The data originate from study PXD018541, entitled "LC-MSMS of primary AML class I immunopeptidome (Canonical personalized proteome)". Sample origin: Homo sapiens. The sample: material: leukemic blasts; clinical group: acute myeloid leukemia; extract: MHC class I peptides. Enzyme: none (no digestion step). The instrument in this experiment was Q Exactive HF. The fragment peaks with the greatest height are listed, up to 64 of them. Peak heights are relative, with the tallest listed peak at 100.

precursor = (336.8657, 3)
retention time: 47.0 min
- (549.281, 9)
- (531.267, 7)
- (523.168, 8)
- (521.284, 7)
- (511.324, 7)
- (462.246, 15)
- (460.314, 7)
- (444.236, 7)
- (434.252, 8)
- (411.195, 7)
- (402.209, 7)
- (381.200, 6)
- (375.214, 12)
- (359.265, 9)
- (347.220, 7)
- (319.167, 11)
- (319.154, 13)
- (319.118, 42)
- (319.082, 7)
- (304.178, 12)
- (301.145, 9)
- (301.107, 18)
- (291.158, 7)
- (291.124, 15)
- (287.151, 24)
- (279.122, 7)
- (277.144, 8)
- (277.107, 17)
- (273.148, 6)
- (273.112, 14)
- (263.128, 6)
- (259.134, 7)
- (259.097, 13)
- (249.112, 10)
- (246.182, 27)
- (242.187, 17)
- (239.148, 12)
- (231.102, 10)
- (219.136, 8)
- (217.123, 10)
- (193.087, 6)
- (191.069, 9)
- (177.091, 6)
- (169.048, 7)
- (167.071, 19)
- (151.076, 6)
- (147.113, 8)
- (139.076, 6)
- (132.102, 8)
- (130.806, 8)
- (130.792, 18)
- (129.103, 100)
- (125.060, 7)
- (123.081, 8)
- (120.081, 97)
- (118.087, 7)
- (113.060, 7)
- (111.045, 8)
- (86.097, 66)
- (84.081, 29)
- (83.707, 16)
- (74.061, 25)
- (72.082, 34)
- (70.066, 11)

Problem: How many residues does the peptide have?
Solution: Its length is 9 residues.

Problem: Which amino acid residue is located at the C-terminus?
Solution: V, valine.

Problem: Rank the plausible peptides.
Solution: FRASSTLKV
Probability: 99%
Close rivals: none close

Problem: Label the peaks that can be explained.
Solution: 118.087 [y1]; 246.182 [y2]; 359.265 [y3]; 460.314 [y4]; 304.178 [b2]; 375.214 [b3]; 462.246 [b4]; 549.281 [b5]; 287.151 [b2-NH3]; 444.236 [b4-H2O]; 531.267 [b5-H2O]; 347.220 [a3]; 434.252 [a4]; 521.284 [a5]; 402.209 [RASS internal]; 72.082 [imm V]; 74.061 [imm T]; 84.081 [imm K-NH3]; 86.097 [imm L/I]; 120.081 [imm F]

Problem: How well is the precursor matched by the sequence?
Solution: The error is -1.1 ppm relative to the theoretical m/z of 336.8661.

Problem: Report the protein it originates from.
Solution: Fatty acyl-CoA reductase 2 (FAR2, Q96K12), residues 507 to 515.